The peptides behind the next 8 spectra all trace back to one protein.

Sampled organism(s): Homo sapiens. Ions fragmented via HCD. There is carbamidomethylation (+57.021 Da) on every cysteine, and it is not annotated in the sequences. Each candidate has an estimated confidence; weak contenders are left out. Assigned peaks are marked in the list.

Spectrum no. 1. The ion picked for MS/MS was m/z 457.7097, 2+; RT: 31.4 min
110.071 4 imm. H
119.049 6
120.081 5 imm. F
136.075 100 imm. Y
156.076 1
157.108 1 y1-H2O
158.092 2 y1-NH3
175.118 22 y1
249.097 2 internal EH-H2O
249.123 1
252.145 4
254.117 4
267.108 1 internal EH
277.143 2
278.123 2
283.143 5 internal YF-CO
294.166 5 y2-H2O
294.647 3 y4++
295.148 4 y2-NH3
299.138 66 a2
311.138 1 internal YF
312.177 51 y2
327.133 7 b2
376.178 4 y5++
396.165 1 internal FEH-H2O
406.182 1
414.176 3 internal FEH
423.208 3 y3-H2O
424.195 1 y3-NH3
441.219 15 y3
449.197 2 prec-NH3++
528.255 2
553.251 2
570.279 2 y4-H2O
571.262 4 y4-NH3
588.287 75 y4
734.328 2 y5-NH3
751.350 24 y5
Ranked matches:
1. YYFEHR	99%

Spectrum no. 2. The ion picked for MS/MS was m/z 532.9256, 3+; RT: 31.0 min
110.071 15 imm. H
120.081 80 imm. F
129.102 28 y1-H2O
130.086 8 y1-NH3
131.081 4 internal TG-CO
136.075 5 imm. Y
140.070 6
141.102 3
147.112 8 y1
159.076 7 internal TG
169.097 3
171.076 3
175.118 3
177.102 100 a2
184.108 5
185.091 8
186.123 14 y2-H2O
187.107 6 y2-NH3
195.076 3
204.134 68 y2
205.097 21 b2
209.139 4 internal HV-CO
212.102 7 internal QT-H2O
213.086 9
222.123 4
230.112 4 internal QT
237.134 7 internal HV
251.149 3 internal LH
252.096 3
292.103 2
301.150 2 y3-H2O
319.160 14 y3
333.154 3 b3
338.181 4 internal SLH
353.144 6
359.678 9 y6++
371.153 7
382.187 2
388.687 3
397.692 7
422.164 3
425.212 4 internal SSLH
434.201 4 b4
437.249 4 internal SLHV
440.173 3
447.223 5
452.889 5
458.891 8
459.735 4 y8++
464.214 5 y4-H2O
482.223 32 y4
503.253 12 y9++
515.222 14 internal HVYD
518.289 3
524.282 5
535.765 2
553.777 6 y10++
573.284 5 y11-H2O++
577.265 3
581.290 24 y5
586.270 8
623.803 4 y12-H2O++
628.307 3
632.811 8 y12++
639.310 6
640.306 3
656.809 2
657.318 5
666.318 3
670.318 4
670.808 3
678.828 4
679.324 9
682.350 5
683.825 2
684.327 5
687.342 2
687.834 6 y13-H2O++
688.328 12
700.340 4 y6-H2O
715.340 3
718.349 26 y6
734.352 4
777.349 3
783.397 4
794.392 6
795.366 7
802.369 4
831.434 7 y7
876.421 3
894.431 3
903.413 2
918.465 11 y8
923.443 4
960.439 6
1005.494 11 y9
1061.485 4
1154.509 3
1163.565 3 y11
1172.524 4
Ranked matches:
1. GFQTGTSSLHVYDGK	99%

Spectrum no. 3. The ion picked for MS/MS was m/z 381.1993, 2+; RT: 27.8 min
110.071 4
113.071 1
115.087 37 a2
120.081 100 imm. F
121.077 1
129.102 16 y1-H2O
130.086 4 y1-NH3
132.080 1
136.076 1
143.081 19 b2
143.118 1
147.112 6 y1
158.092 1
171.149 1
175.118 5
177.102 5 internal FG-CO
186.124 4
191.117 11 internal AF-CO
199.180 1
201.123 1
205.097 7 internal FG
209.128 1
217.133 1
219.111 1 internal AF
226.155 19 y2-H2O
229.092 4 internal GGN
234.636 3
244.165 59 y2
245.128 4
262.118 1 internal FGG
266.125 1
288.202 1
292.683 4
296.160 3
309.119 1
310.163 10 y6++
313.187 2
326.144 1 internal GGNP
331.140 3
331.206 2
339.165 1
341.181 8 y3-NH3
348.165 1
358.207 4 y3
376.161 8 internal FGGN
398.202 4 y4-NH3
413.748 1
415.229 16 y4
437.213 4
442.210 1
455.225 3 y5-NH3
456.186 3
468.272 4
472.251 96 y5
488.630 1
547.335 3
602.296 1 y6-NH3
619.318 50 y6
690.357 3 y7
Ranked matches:
1. AAFGGNPK	99%

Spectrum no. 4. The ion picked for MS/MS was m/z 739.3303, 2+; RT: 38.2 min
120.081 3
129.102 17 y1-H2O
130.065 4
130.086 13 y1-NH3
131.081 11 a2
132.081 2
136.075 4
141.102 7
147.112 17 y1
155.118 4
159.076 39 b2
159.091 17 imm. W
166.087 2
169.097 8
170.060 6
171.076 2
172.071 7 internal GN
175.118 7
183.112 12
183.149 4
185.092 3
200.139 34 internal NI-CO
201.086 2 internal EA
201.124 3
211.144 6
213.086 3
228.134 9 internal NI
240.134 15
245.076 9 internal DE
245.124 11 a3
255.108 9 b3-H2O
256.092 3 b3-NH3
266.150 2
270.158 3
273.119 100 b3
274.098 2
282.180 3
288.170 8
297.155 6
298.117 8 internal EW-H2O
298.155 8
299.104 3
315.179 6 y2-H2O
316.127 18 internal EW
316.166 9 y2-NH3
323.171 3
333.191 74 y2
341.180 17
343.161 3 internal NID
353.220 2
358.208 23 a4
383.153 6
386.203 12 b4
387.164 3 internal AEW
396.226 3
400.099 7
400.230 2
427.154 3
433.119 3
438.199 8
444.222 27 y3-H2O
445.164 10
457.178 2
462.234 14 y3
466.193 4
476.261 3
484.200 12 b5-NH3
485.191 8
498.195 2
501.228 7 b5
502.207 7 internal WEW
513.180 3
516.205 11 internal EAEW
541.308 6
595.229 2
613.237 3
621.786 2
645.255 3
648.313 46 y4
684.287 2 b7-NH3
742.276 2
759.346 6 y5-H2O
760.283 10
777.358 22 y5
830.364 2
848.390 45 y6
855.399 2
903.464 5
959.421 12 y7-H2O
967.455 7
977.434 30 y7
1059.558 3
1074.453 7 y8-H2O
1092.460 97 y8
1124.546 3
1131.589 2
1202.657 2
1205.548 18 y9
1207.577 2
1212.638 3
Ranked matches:
1. TGNIDEAEWEWK	99%

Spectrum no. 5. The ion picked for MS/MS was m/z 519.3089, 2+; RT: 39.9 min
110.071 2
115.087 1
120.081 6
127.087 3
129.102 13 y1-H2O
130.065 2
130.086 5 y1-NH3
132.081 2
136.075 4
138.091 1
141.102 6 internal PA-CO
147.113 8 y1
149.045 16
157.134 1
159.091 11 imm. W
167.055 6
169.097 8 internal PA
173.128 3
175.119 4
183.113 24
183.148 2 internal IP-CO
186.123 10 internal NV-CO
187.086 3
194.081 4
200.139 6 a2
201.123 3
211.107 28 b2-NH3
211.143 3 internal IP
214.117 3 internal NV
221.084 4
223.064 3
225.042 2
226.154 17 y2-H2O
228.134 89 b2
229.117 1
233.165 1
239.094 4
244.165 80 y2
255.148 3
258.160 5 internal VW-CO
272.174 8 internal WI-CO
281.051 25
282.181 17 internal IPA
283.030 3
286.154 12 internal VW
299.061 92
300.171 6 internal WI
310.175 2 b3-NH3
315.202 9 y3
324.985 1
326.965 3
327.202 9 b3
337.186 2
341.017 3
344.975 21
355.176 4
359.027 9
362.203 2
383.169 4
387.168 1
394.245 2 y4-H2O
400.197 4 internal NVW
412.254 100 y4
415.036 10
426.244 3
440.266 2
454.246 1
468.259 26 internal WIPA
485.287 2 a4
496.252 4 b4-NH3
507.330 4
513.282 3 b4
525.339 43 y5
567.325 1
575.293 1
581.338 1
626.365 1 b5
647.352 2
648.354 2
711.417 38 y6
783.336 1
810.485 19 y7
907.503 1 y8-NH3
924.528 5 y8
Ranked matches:
1. LNVWIPAPK	99%

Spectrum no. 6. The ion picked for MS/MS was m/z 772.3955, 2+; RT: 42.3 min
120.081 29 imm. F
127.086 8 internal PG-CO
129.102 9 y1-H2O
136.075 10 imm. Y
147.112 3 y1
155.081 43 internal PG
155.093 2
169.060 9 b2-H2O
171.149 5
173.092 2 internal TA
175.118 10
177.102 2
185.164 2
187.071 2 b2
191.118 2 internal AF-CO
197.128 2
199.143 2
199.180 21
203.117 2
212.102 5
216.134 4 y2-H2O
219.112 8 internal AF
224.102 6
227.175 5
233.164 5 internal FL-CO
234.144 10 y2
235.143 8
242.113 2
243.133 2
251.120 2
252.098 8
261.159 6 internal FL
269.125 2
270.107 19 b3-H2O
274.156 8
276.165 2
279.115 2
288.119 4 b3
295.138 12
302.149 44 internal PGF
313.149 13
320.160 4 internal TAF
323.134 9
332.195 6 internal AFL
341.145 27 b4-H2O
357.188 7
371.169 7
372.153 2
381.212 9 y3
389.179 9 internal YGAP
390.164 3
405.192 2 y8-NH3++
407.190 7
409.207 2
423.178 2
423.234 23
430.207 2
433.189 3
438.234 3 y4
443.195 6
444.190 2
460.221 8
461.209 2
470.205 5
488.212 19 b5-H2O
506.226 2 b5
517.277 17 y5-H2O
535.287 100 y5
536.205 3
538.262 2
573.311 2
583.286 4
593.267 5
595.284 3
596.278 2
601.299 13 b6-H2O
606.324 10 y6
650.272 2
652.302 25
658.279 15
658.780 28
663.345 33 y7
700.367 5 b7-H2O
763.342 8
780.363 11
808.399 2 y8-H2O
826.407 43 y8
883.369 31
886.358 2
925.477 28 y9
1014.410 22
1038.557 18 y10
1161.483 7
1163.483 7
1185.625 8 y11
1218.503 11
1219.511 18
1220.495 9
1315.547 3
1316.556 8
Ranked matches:
1. EGTAFLVYGAPGFSK	90%

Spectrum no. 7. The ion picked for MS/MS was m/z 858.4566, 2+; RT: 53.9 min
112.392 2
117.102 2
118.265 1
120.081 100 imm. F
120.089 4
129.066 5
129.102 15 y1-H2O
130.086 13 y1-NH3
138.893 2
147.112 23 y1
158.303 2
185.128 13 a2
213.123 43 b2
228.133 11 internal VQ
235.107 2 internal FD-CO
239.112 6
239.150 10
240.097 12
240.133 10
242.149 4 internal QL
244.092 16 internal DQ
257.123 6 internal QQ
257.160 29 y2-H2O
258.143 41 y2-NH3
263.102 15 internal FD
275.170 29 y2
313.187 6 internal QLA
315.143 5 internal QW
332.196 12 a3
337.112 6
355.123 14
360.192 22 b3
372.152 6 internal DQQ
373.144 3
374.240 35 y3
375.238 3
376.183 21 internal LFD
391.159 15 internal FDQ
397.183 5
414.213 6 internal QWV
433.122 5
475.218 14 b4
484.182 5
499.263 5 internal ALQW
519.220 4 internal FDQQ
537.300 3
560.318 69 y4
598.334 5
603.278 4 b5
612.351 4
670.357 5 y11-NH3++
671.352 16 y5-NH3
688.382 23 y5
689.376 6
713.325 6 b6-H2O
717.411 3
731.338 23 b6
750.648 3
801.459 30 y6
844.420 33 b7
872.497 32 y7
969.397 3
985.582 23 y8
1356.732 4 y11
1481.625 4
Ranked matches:
1. [+42.0106]-GLFDQQLALQWVQK	99%

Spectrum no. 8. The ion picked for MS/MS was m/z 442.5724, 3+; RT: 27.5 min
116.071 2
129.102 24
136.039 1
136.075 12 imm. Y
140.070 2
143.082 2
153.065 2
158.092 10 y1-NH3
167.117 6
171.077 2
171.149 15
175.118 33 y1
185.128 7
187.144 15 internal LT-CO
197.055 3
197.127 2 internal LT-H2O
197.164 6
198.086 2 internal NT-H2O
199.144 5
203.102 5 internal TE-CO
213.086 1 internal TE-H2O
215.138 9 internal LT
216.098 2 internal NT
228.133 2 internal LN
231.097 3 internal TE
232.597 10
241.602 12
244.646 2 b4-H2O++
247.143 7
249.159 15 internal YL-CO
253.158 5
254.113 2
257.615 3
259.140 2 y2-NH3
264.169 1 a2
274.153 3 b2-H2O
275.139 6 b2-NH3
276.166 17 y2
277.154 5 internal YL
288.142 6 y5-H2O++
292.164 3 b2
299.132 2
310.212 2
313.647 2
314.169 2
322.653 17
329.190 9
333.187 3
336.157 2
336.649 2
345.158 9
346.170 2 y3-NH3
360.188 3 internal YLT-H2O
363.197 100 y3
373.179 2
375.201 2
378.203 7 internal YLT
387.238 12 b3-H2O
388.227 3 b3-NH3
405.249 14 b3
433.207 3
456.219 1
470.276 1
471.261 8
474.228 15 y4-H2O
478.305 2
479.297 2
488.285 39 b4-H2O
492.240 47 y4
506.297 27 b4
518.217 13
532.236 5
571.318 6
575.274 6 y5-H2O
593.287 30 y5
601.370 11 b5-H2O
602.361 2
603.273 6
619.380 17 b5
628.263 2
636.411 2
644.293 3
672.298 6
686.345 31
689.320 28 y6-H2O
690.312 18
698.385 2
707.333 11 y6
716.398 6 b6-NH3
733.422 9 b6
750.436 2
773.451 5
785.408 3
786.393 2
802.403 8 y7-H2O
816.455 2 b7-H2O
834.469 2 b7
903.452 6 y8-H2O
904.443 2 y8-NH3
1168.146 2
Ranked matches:
1. KYLTLNTESTR	99%

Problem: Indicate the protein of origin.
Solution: Cholinesterase (BCHE, P06276).

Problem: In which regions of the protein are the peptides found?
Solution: LNVWIPAPK (123-131), GFQTGTSSLHVYDGK (145-159), GLFDQQLALQWVQK (195-208), AAFGGNPK (211-218), EGTAFLVYGAPGFSK (353-367), YYFEHR (447-452), KYLTLNTESTR (527-537), TGNIDEAEWEWK (561-572).

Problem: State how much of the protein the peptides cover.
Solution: The sequence coverage is 90 of 602 residues, equal to 15%.